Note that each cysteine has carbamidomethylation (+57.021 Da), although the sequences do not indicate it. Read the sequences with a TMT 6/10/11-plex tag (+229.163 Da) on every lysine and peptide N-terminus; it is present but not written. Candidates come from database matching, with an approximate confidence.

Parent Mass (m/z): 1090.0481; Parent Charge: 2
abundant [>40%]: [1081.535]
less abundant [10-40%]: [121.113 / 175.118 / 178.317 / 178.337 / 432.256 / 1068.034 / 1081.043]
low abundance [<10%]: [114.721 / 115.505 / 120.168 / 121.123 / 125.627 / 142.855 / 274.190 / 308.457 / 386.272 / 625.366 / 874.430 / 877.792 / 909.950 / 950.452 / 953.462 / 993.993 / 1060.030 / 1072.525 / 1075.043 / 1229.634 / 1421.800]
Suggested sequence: RQQQAATSESSQSEASVR - 90%
PTMs: only the fixed ones | Formula: C83[13C]4H148N29[15N]O35 | Monoisotopic mass: 2178.0828 Da | Cleavages seen: 6 of 17 | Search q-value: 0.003 | From protein: E3 ubiquitin-protein ligase HUWE1 (HUWE1, Q7Z6Z7) | Protein positions: 3787-3804 | Residues the ladder does not order: Q2-E9, S10-E14
Fragment matches:
1081.54	precursor-NH3++
1081.04	precursor-H2O++
175.12	y1
432.26	y4
950.45	y9
953.46	b16++
1229.63	b9
909.95	b15++
874.43	b14++
386.27	b1
274.19	y2
993.99	b17-H2O++
625.37	b3-NH3

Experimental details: The sample is from Homo sapiens. Experimental condition: material: cultured cells. The digest was prepared with trypsin. For these measurements the instrument was Orbitrap Fusion Lumos and fragmentation was done by HCD.